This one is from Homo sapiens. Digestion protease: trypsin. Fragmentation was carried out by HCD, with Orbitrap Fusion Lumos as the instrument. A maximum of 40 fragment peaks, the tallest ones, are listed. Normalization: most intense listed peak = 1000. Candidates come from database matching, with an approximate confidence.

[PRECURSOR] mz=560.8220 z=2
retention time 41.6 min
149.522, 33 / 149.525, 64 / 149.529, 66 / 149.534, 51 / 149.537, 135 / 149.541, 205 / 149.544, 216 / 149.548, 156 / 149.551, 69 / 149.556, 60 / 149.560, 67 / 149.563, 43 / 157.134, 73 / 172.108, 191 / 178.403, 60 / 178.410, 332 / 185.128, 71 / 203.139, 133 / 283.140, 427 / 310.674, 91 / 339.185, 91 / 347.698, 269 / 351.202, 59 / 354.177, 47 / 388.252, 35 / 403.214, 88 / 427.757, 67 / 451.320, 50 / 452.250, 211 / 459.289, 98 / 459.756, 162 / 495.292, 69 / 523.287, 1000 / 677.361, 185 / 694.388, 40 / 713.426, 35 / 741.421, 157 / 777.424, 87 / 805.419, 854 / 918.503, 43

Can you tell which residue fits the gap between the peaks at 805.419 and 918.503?
The gap amounts to 113.084; the matching residue is leucine or isoleucine (L/I) at residue mass 113.084.

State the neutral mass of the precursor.
1119.629 Da, where the mass equals 2 times (m/z − 1.00728).

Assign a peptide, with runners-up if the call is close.
#1 (+304.21)-M(+15.99)APGQLAL | 99%

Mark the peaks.
y2-H2O = 185.128; y2 = 203.139; internal-PGQ = 283.140; internal-APGQ = 354.177; b1 = 452.250; b2-CH4SO = 459.289; a2 = 495.292; b2 = 523.287; b4 = 677.361; b5-CH4SO = 741.421; a5 = 777.424; b5 = 805.419; b6 = 918.503